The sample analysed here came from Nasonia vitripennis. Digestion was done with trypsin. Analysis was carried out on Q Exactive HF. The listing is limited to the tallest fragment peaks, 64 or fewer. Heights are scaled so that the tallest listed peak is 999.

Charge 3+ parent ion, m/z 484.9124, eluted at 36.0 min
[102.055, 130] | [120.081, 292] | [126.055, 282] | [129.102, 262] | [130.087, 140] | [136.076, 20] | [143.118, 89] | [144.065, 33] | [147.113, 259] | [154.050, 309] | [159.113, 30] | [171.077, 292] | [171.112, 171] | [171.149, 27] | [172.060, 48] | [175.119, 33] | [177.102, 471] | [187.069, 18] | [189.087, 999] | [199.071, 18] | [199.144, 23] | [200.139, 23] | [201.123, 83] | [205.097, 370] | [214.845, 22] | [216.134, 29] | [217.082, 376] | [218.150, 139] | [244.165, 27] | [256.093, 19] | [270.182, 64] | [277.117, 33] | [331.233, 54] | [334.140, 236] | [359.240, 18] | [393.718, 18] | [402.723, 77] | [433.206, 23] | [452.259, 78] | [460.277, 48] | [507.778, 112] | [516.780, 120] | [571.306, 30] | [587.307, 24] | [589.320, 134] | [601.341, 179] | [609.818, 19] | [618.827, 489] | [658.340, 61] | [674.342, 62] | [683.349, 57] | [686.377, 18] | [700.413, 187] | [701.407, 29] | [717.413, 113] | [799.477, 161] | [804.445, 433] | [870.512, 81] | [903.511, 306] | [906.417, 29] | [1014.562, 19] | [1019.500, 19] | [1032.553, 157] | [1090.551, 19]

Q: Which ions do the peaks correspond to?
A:
147.113: y1 +K
218.150: y2 +A
331.233: y3 +L
460.277: y4 +E
589.320: y5 +E
717.413: y6 +K
804.445: y7 +S
402.723: y7++
903.511: y8 +V
452.259: y8++
1032.553: y9 +E
516.780: y9++
618.827: y11++ +GF
683.349: y12++ +E
217.082: b2 +SE
129.102: y1-H2O
130.087: y1-NH3
200.139: y2-H2O
201.123: y2-NH3
571.306: y5-H2O
393.718: y7-H2O++
507.778: y9-H2O++
609.818: y11-H2O++
674.342: y12-H2O++
199.071: b2-H2O
256.093: b3-H2O
189.087: a2
177.102: int. GF-CO
187.069: int. EG
205.097: int. GF
216.134: int. SK
277.117: int. FE
334.140: int. EGF
433.206: int. GFEV
102.055: E immonium
120.081: F immonium

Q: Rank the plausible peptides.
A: SEGFEVSKEELAK
Estimated confidence: 0.99

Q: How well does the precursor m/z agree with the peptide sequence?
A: The calculated m/z comes out at 484.9121, for an error of +0.7 ppm.

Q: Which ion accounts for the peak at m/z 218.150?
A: Assignment for m/z 218.150: y2, i.e. the last 2 residues (AK), charge 1+.

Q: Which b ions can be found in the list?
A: b2.